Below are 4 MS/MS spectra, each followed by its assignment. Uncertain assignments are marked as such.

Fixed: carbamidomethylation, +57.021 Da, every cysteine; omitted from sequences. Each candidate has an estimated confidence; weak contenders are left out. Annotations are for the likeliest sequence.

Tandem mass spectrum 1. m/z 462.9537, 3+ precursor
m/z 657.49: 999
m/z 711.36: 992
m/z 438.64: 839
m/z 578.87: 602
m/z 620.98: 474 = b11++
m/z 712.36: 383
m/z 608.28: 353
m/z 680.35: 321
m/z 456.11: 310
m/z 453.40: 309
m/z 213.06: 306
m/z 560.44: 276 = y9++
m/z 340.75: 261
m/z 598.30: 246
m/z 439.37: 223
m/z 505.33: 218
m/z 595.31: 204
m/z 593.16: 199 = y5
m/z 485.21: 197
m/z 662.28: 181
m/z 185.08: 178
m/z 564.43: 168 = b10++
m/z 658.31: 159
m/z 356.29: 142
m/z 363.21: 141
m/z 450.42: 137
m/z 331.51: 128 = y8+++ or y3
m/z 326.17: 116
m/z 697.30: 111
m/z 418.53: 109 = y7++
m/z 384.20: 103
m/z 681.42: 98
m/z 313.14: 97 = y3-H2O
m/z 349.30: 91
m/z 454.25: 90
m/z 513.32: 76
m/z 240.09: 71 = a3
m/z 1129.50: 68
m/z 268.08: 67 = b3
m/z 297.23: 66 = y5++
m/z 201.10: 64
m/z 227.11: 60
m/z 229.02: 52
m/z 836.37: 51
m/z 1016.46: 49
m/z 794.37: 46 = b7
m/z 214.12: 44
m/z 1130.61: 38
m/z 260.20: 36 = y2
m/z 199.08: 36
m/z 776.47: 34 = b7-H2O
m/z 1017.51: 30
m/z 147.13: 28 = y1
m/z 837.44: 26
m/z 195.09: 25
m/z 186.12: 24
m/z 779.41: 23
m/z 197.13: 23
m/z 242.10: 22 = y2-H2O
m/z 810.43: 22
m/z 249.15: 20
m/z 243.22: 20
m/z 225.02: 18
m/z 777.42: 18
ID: LPGKREIYVAIK, 0.90

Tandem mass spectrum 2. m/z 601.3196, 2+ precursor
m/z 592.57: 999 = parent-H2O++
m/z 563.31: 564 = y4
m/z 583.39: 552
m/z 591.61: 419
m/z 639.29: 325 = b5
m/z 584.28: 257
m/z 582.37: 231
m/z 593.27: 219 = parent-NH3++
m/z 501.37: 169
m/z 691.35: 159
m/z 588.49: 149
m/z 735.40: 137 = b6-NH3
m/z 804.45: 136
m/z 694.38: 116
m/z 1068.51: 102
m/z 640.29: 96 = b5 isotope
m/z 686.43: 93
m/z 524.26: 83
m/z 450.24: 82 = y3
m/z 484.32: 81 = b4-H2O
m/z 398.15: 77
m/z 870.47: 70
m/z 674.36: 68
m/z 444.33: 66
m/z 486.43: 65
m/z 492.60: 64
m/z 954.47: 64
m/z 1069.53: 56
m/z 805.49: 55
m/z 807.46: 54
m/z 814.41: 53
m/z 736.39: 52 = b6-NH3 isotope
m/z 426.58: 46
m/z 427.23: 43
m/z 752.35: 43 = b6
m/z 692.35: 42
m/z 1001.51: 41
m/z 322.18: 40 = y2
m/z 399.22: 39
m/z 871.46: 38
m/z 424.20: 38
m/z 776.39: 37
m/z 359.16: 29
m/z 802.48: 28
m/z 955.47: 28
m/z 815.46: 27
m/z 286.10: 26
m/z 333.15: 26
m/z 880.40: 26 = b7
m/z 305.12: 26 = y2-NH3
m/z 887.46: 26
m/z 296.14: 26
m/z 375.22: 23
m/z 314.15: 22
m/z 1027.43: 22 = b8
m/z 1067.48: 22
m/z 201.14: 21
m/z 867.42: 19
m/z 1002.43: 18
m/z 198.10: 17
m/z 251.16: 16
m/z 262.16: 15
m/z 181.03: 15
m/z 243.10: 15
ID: EEDKHLKFR, 0.95

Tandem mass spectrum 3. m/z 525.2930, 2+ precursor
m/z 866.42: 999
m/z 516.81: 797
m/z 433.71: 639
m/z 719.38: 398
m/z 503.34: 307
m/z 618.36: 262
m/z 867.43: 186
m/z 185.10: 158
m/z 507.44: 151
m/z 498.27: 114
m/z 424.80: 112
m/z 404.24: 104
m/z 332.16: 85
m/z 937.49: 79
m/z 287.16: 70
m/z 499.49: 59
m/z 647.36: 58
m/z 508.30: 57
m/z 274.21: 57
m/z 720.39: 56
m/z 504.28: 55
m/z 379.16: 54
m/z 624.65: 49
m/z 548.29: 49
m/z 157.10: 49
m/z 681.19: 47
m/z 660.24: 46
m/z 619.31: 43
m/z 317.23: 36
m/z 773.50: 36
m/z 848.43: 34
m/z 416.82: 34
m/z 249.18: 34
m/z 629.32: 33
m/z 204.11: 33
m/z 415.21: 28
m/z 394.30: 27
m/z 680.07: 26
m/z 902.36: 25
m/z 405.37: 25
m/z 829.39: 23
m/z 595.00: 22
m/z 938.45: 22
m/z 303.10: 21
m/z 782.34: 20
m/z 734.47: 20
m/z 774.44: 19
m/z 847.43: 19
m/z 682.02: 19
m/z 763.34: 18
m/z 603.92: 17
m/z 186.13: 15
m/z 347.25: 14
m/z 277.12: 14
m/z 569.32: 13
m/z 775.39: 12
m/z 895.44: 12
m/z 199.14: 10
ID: unknown

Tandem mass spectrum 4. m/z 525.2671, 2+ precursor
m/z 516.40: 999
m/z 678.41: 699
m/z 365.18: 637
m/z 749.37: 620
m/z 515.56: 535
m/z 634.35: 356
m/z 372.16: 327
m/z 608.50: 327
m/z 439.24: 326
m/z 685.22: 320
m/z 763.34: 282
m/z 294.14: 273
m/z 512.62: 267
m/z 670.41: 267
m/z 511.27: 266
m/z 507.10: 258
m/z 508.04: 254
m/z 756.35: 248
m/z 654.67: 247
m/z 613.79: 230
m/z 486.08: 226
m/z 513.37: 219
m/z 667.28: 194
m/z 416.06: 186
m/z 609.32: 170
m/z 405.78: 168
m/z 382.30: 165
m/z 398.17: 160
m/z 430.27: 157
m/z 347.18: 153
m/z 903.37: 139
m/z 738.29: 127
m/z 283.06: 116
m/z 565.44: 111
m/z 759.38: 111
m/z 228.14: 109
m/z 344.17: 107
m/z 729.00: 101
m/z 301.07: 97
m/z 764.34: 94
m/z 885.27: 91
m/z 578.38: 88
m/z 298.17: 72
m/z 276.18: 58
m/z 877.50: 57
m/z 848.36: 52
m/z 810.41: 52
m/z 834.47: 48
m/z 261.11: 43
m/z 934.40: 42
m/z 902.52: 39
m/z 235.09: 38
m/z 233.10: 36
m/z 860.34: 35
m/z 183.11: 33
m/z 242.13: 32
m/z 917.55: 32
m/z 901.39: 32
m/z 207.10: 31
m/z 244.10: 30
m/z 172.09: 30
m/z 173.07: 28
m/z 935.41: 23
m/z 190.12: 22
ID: unidentified

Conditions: The biological source of the sample is Homo sapiens. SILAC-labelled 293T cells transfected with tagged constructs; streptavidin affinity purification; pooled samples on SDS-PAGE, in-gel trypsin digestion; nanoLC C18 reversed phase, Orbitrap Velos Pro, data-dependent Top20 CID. Experimental condition: strain: 293T; material: cell lysate; extract: streptavidin affinity purification. The proteins underwent trypsin digestion. Run on LTQ Orbitrap Velos. Fragment masses are of low resolution, good to about 0.5 m/z.